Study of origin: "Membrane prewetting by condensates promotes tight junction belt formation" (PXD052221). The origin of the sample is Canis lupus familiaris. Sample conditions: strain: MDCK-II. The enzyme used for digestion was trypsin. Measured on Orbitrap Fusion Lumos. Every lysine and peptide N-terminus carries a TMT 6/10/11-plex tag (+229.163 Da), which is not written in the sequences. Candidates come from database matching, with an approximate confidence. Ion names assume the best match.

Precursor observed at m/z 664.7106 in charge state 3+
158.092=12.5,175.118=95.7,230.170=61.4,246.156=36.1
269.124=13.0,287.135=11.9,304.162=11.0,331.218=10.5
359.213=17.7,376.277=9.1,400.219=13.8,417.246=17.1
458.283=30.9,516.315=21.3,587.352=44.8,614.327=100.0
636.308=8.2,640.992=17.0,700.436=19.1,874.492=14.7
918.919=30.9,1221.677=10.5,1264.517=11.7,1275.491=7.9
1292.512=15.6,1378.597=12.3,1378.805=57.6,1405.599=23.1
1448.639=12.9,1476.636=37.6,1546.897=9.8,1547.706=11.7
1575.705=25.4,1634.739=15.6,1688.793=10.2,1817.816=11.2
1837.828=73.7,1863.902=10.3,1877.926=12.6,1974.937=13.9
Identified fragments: 158.092 = y(1)-NH3, 175.118 = y(1), 230.170 = whole tag, 246.156 = y(2), 458.283 = b(2), 614.327 = y(6), 1378.805 = b(8), 1546.897 = b(10)
ID: LDFSITKDPAAEAR [highly likely, 90%]
Modified residues: only the fixed ones | Formula: C83[13C]8H148N20[15N]2O27 | Error: +0.3 ppm | Cleavages seen: 5 of 13 | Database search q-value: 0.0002 | From protein: Dolichyl-diphosphooligosaccharide--protein glycosyltransferase subunit 1 (RPN1, E2RQ08) | Position in protein: 459-472 | Protein's organism: Canis lupus | Precursor neutral mass: 1991.110 Da